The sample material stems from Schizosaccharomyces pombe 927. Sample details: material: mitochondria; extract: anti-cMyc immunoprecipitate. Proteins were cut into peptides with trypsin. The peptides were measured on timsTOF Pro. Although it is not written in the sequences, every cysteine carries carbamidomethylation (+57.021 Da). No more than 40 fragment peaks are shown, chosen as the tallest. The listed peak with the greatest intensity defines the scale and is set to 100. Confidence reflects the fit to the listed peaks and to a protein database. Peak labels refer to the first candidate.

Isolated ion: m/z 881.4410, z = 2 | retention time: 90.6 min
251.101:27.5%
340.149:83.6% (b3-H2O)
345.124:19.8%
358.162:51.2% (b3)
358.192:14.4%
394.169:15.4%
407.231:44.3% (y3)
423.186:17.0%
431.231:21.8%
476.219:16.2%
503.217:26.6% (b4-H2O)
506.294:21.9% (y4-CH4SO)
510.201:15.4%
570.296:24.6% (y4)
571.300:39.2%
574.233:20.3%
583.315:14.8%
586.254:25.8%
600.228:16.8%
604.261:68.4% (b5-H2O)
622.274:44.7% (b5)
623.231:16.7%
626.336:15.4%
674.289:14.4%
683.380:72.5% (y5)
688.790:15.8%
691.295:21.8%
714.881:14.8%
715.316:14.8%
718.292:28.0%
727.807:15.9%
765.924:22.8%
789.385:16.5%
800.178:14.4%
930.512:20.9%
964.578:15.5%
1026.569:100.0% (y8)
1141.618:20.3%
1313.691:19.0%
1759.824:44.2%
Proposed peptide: EIDYTNPVFLYM(ox)LK, probability 0.90
Mods: oxidation on M12
Elemental formula: C83H124N16O24S
Monoisotopic mass: 1760.8695 Da
Precursor error: -1.2 ppm
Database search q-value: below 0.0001
Source protein: Large ribosomal subunit protein mL38 (mrpl35, O14341)
Neutral mass: 1760.867 Da